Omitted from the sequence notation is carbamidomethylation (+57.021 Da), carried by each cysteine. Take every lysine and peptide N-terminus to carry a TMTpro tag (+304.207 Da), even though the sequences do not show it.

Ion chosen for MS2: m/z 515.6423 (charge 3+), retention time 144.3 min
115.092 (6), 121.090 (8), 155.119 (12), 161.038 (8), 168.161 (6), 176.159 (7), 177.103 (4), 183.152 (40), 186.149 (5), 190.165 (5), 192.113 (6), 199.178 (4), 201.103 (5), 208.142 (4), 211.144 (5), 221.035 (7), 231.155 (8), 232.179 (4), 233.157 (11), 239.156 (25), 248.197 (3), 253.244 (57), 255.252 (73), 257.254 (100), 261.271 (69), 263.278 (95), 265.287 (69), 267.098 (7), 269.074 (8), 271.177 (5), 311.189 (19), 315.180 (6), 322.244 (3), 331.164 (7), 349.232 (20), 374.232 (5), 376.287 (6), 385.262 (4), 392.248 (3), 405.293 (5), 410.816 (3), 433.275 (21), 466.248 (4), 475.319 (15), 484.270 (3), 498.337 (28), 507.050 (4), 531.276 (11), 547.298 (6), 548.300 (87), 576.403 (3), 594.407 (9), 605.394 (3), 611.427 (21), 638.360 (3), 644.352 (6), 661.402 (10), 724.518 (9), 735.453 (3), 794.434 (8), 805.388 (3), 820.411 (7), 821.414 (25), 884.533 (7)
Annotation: b2 (548.300); y4 (498.337); b4 (821.414); b1 (433.275); y5 (611.427); b2-17 (531.276); y6 (724.518); y5-17 (594.407); y7 (884.533); b3-17 (644.352); y2-17 (271.177)
Proposed sequence: QDLCLLPLIR (very high)
Theoretical neutral mass: 1543.9081 Da | Share of listed intensity explained: 22% | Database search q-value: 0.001 | Observed mass: 1543.905 Da | Stretches of unproven order: P7-R10

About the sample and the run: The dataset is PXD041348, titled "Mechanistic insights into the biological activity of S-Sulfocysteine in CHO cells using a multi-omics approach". Organism(s): Cricetulus griseus. The sample: run type: fraction series; strain: CHO-K1 GS; material: cells; extract: tryptic peptides, high pH reversed-phase fraction; fraction: fraction 4. The peptides come from proteins digested with trypsin. The measurements were made on timsTOF Pro.